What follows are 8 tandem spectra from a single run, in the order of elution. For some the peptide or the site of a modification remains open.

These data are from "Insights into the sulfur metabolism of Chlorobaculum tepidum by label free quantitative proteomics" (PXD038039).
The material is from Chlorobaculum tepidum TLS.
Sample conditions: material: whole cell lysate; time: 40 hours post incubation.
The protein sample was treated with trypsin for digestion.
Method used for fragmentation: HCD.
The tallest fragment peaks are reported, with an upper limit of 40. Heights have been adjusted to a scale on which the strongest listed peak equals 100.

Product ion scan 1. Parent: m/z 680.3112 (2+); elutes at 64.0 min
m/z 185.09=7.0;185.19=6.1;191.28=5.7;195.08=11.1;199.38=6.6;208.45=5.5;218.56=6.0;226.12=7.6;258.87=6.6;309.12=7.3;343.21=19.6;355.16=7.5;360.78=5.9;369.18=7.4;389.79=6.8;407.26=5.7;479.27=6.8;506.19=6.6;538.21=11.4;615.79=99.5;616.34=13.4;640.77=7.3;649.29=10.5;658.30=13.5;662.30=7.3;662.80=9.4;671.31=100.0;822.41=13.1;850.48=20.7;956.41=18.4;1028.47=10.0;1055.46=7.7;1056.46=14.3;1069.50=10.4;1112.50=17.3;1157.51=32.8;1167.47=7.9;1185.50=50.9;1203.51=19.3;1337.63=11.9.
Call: no confident match

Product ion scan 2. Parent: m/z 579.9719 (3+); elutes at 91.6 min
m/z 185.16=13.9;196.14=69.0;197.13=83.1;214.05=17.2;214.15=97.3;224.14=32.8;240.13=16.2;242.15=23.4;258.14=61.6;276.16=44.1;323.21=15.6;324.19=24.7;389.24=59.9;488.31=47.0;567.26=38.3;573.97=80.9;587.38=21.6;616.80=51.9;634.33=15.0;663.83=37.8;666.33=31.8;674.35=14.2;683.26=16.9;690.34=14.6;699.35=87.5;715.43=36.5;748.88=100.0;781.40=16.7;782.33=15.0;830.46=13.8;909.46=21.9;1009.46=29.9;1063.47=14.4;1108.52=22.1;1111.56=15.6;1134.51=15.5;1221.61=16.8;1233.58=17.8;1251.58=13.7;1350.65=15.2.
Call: no peptide assigned

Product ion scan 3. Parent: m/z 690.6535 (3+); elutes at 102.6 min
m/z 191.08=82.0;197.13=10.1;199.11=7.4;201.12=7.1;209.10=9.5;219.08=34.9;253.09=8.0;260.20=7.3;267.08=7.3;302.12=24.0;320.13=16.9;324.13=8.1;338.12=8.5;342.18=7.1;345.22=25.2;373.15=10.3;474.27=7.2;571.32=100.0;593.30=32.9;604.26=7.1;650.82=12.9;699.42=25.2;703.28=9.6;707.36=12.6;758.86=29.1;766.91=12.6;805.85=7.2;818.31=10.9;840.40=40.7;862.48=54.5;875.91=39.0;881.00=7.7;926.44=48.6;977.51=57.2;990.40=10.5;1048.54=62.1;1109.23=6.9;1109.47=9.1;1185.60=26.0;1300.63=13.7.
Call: none found

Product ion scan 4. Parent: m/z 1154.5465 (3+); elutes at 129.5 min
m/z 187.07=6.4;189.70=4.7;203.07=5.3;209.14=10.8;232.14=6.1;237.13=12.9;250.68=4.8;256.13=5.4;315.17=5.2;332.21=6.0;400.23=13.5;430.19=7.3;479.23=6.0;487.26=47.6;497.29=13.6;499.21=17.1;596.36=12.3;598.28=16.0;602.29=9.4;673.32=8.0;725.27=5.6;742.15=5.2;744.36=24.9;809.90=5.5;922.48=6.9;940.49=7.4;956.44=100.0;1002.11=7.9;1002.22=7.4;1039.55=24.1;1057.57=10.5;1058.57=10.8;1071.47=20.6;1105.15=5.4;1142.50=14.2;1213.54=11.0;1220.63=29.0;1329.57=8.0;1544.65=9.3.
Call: unassigned
Several fragments fit a peptide of similar m/z: HVLFVSSTSVYPASGGEVVESDAADPDAADSPAGR [z=3] - y2+ 232.14, b2+ 237.13, y4+ 400.23, y5+ 487.26, b4+ 497.29, b5+ 596.36, y6+ 602.29, y7+ 673.32, y8+ 744.36, y10+ 956.44, b10+ 1057.57, y11+ 1071.47, y12+ 1142.50, y13+ 1213.54, b11+ 1220.63, y16+ 1544.65

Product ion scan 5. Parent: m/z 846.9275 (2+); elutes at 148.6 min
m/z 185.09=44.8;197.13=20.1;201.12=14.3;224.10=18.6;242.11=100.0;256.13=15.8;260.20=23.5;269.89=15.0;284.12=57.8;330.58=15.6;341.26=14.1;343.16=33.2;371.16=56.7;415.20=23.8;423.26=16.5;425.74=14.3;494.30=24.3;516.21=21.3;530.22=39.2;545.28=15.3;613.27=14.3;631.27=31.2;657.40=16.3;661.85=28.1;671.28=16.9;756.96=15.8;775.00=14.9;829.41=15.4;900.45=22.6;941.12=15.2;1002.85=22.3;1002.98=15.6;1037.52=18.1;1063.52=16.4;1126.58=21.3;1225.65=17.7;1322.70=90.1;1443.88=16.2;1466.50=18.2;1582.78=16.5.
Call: no peptide assigned

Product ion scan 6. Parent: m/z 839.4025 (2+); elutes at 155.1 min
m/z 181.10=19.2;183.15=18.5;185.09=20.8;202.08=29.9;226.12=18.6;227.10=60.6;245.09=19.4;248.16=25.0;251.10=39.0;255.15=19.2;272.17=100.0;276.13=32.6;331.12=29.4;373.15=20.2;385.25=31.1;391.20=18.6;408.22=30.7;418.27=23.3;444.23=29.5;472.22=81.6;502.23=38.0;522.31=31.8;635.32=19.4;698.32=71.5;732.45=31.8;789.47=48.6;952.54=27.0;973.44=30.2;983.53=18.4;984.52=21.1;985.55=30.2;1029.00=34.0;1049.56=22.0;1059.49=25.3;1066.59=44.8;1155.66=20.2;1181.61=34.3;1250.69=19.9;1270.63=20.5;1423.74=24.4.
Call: no confident match
Several fragments fit a peptide of similar m/z: M[Oxidation]PAGVPEFQIFPSM[Oxidation]SDYNKDNYGPIHIPR [z=4] - b2+ 245.09, y2+ 272.17, b4+ 373.15, y3+ 385.25, b5+ 472.22, y4+ 522.31, b7+ 698.32, y6+ 732.45, y7+ 789.47, y8+ 952.54, b9+ 973.44, y9+ 1066.59, y10+ 1181.61, y12+ 1423.74

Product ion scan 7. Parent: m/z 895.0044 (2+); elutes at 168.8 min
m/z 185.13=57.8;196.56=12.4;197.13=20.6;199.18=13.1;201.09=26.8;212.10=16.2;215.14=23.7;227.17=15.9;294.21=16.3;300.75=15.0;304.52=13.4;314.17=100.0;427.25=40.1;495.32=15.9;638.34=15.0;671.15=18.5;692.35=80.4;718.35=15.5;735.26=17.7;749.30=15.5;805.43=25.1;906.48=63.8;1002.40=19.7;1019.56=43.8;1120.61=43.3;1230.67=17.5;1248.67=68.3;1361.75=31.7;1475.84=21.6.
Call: IAELLQTITIGFQGQR as its M+1 isotope
Certainty: 90%
Other possibilities: nothing close
Modified residues: none
Bond coverage: 9 of 15
Annotation:
m/z 185.13: b2+
m/z 197.13: internal-TI-H2O
m/z 199.18: internal-LL-CO
m/z 201.09: internal-AE
m/z 215.14: internal-TI
m/z 227.17: internal-LL
m/z 314.17: b3+
m/z 427.25: b4+
m/z 692.35: y6+
m/z 805.43: y7+
m/z 906.48: y8+
m/z 1019.56: y9+
m/z 1120.61: y10+
m/z 1230.67: y11-H2O+
m/z 1248.67: y11+
m/z 1361.75: y12+

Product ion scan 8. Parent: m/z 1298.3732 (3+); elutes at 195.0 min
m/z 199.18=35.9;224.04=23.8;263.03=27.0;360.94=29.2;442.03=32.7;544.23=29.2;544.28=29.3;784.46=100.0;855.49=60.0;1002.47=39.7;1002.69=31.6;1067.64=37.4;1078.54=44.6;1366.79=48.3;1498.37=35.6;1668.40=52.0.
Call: IIANFPENLTEAQRIPDYLSQLGELVLAPEANIIK
Certainty: 60%
Other possibilities: nothing close
Annotation:
m/z 199.18: a2+
m/z 784.46: y7+
m/z 855.49: y8+
m/z 1067.64: y10+
m/z 1366.79: y13+